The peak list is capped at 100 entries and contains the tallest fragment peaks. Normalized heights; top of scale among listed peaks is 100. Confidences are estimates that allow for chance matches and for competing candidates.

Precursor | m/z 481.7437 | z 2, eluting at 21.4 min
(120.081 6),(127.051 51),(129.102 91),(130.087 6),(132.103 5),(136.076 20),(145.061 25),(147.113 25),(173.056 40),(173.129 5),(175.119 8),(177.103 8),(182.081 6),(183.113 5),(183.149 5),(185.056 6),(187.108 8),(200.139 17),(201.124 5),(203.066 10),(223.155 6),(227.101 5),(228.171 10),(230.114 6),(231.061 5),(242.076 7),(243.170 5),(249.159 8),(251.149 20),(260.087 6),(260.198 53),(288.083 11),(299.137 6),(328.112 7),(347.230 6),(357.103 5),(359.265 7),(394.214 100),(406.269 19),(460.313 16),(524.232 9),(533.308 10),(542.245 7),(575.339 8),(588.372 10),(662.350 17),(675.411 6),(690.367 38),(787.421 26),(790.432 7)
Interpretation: GDDSGATVKL (confidence 0.99)
Elemental formula: C39H67N11O17 | Calculated monoisotopic mass: 961.4716 Da | Explained intensity: 25% | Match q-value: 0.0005 | From protein: Dihydrolipoyl dehydrogenase (AFUA_2G02100, Q4WIE8) | Peptide ends: one end was not made by the enzyme
Peak labels:
132.103 y1+
260.198 y2+
359.265 y3+
460.313 y4+
588.372 y6+
675.411 y7+
790.432 y8+
173.056 b2+
288.083 b3+
243.170 y2-NH3+
357.103 b4-H2O+
145.061 a2+
260.087 a3+
230.114 internal GAT

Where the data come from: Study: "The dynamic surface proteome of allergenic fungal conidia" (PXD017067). The study profiles surface-exposed and secreted proteins of allergenic fungal conidia by trypsin shaving, comparing the Aspergillus fumigatus surface proteome across growth temperatures and germination stages, and extends the comparison to Alternaria alternata, Penicillium rubens and Cladosporium herbarum. Experimental condition: material: resting conidia. Digestion enzyme: trypsin. Tandem mass spectra were obtained on Q Exactive.